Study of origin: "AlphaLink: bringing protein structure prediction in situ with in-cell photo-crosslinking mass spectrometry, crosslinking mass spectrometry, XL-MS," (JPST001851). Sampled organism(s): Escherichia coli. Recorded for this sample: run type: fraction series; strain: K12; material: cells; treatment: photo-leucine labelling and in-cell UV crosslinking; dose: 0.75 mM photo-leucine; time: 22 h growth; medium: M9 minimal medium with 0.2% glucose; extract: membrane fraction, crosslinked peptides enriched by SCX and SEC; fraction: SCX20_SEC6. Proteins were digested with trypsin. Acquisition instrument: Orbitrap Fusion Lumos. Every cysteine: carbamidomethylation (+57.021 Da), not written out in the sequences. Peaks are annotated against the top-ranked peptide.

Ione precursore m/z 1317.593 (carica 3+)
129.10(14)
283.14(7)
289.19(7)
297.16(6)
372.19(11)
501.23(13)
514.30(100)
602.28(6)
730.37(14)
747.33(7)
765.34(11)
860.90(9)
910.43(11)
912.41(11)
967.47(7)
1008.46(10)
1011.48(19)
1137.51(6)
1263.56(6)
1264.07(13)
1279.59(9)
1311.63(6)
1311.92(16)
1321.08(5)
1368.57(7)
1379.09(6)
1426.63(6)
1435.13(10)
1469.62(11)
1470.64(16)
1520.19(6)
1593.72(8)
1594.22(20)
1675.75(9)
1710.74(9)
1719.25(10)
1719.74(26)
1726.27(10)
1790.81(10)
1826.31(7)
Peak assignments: 289.19 y3 | 514.30 y5 | 730.37 y7 | 1008.46 y9 | 1137.51 y10 | 1368.57 y12 | 1469.62 y13 | 1263.56 y23(2+) | 1321.08 y24(2+) | 1435.13 y26(2+) | 1470.64 y27(2+) | 1520.19 y28(2+) | 1593.72 y29(2+) | 372.19 b4 | 501.23 b5 | 602.28 b6 | 765.34 b7 | 912.41 b8 | 1011.48 b9 | 860.90 b16(2+) | 910.43 b17(2+) | 1719.25 b31(2+) | 129.10 y1-18 | 283.14 b3-18 | 747.33 b7-18 | 1710.74 b31-17(2+) | 1311.92 precursor-17(3+) | 297.16 int PQA | 1264.07 y23(2+) iso1 | 1594.22 y29(2+) iso1 | 1719.74 b31(2+) iso1
Peptide matches: {"DGKAETYFVALDDTGHVINSGYQTCAEYDTDPQAAK": "99%"}
Modified residues: only the fixed ones
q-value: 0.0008
Source protein: Osmotically-inducible putative lipoprotein OsmE (osmE, P0ADB2)
Location: 77-112
Organism: Escherichia coli
Precursor neutral mass: 3949.757 Da
Order taken from the database: D1-A4, L11-D12, T14-H16, I18-Q23, C25-A26, Y28-D29, T30-D31, P32-Q33, A34-K36